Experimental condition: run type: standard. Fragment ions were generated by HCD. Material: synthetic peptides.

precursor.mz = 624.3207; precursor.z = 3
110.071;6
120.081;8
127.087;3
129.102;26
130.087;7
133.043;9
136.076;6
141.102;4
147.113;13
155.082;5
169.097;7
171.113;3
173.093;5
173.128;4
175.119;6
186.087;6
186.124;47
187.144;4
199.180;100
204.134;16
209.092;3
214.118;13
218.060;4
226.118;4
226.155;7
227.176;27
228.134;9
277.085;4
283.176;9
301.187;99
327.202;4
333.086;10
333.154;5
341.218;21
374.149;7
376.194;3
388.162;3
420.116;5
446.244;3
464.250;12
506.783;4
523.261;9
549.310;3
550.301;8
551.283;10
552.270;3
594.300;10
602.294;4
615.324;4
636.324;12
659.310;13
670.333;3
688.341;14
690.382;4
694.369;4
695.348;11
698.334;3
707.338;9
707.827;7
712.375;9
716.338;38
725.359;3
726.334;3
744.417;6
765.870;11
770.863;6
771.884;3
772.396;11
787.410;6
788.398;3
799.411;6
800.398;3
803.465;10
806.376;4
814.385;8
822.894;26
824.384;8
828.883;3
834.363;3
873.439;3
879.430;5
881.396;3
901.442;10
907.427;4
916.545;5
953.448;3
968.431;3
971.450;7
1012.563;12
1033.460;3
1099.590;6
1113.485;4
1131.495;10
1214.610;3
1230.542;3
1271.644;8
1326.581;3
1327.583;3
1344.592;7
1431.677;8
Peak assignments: 147.113 -> y1 +K; 204.134 -> y2 +G; 301.187 -> y3 +P; 464.250 -> y4 +Y; 551.283 -> y5 +S; 688.341 -> y6 +H; 787.410 -> y7 +V; 1012.563 -> y9 +PK; 506.783 -> y9^2+; 1099.590 -> y10 +S; 550.301 -> y10^2+; 1214.610 -> y11 +D; 1271.644 -> y12 +G; 636.324 -> y12^2+; 1431.677 -> y13 +C[Carbamidomethyl]; 716.338 -> y13^2+; 765.870 -> y14^2+ +V; 822.894 -> y15^2+ +N; 879.430 -> y16^2+ +I; 227.176 -> b2 +LI; 341.218 -> b3 +N; 129.102 -> y1-H2O; 130.087 -> y1-NH3; 186.124 -> y2-H2O; 283.176 -> y3-H2O; 670.333 -> y6-H2O; 707.338 -> y13-H2O^2+; 707.827 -> y13-NH3^2+; 814.385 -> y15-NH3^2+; 695.348 -> b13-H2O^2+; 199.180 -> a2; 127.087 -> internal-PG-CO; 155.082 -> internal-PG; 214.118 -> internal-NV; 218.060 -> internal-C[Carbamidomethyl]G; 226.155 -> internal-PK; 228.134 -> internal-IN; 327.202 -> internal-INV; 333.086 -> internal-C[Carbamidomethyl]GD; 374.149 -> internal-NVC[Carbamidomethyl]; 388.162 -> internal-HSY; 420.116 -> internal-C[Carbamidomethyl]GDS; 549.310 -> internal-PKVHS; 712.375 -> internal-PKVHSY; 110.071 -> H immonium; 133.043 -> C(cam) immonium; 136.076 -> Y immonium
Proposed sequence: LINVC[Carbamidomethyl]GDSPKVHSYPGK
Estimated confidence: 99%
Monoisotopic mass: 1869.9407 Da | Error: -0.2 ppm | Share of listed intensity explained: 72% | Backbone bonds with an ion: 15 of 16 | Order taken from the database: P9-K10